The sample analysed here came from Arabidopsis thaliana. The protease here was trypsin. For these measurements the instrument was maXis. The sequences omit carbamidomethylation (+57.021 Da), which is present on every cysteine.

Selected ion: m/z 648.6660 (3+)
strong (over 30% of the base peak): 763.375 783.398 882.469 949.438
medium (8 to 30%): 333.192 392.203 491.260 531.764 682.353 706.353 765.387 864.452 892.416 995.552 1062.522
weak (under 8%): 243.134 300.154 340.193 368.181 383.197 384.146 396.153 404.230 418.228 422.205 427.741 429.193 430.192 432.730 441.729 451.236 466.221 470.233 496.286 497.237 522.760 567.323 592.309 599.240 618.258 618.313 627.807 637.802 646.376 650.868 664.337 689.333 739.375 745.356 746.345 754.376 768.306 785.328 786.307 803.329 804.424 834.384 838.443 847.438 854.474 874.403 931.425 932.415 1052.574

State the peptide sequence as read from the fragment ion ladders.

The precursor ion at m/z 648.6660 carries charge 3+, so its neutral mass is 1942.976 Da.

y-ion ladder, read starting at the C-terminus, from H2O plus a proton (19.018):
y2 333.192: +314.174 = a gap, perhaps K + W
y3 404.230: +71.038 = A
y4 491.260: +87.030 = S
y5 592.309: +101.049 = T
y6 706.353: +114.044 = N
y7 763.375: +57.022 = G
y8 892.416: +129.041 = E
y9 949.438: +57.022 = G
y10 1062.522: +113.084 = L/I
Last y -> MH+ (whole peptide): 881.46 = a stretch that the mass alone does not identify

In the b series, reading runs from the N-terminus and begins at a proton (1.007):
b(n) 496.286: +495.279 = a stretch that the mass alone does not identify
b(n) 567.323: +71.037 = A
b(n) 682.353: +115.030 = D
b(n) 783.398: +101.045 = T
b(n) 882.469: +99.071 = V
b(n) 995.552: +113.083 = L/I
b(n) 1052.574: +57.022 = G

What the steps support is <495.279>ADTVLGEGNTSA<314.174>; they leave the rest open. I and L are not distinguished.

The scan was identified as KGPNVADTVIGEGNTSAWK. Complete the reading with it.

- KGPNV: calculated 495.281, observed 495.279
- WK: calculated 314.174, observed 314.174
Total: 1942.975 Da calculated, 1942.976 Da from the precursor.

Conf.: 0.99
Fragment ions: 300.15 int IGE | 333.19 y2 | 383.20 b8-H2O^2+ | 392.20 b8^2+ | 404.23 y3 | 432.73 b9-H2O^2+ | 466.22 y9-H2O^2+ | 491.26 y4 | 496.29 b5 | 497.24 int PNVAD | 522.76 y10-H2O^2+ | 531.76 y10^2+ | 567.32 b6 | 592.31 y5 | 664.34 b7-H2O | 682.35 b7 | 689.33 y13^2+ | 706.35 y6 | 745.36 y7-H2O | 746.35 y7-NH3 | 763.38 y7 | 765.39 b8-H2O | 783.40 b8 | 854.47 a9 | 864.45 b9-H2O | 874.40 y8-H2O | 882.47 b9 | 892.42 y8 | 931.43 y9-H2O | 932.42 y9-NH3 | 949.44 y9 | 995.55 b10 | 1052.57 b11 | 1062.52 y10